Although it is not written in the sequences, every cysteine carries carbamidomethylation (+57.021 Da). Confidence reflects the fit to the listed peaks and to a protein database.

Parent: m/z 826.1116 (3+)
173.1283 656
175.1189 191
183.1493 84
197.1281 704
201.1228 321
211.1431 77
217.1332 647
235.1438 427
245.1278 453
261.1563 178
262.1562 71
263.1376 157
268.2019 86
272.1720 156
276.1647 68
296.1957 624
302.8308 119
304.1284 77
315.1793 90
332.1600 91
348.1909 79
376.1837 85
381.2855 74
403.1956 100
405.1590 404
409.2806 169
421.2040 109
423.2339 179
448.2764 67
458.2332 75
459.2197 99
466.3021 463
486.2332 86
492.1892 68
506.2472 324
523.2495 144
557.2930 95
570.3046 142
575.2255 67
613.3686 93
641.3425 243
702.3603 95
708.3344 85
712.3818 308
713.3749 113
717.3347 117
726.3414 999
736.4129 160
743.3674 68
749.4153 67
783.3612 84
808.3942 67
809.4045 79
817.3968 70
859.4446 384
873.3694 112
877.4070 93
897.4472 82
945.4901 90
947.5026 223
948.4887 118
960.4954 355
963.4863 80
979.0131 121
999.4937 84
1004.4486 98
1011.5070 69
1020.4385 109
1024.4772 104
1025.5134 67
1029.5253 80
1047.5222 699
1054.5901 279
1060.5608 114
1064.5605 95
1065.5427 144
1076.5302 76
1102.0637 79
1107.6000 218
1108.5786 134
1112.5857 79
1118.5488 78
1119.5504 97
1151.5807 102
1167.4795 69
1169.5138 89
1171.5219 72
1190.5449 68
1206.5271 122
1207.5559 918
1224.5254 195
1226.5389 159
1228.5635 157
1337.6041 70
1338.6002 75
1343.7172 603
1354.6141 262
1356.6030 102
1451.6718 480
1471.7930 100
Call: VYSAVADLWKPWLGEEAISTLK - 0.90
Modifications: none; Cleavages seen: 7 of 21; Protein match: Cyclic GMP-AMP phosphodiesterase SMPDL3A (Smpdl3a, P70158); Residues: 164-185; Order not fixed by the main ion series: V1-Y2, S3-A4, A6-W9, P11-L13, G14-I18, S19-K22
Ion assignments: 235.14 = a2+ | 245.13 = b2-H2O+ | 263.14 = b2+ | 332.16 = b3-H2O+ | 403.20 = b4-H2O+ | 421.20 = b4+ | 448.28 = y4+ | 736.41 = y13++ | 947.50 = y9+ | 979.01 = y17++ | 1107.60 = y20++ | 1343.72 = y12+ | 1471.79 = y13+
Further peaks fit a co-eluting peptide: TVPFCSTFAAFFTR (2+, m/z 826.40): 175.12 = y1+ | 201.12 = b2+ | 276.16 = y2+ | 423.23 = y3+ | 570.30 = y4+ | 641.34 = y5+ | 859.44 = y7+ | 960.50 = y8+ | 1047.52 = y9+ | 1207.56 = y10+ | 1354.61 = y11+ | 1451.67 = y12+

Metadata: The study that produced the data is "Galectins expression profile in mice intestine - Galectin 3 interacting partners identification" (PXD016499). This one is from Mus musculus. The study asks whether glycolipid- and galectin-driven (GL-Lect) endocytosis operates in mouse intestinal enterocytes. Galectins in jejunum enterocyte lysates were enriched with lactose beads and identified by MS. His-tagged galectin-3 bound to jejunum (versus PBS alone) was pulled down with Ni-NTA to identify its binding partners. Experimental condition: strain: C57BL/6; material: jejunum enterocytes. Enzyme used for proteolysis: trypsin. Fragmented by HCD.